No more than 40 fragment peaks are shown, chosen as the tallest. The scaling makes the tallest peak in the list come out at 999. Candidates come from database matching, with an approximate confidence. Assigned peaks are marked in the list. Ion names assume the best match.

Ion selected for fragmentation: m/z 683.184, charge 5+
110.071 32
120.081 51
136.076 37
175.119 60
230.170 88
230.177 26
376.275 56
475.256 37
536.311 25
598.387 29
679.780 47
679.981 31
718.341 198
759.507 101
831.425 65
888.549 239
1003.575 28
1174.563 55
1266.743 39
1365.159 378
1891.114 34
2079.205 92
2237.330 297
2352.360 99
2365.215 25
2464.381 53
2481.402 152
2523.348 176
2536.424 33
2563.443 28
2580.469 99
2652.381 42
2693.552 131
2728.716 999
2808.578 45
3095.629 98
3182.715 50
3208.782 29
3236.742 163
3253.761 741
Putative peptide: not identified
Observed mass: 3410.884 Da

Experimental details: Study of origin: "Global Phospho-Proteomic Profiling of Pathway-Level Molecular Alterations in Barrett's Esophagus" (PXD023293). The analysed material came from Homo sapiens. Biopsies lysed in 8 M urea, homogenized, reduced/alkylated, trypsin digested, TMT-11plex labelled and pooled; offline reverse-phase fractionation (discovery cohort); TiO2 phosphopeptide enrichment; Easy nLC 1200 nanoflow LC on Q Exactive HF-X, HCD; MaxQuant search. The sample was digested using trypsin. Note that the instrument was Q Exactive HF-X. Note that fragments of known charge are reported as if singly charged.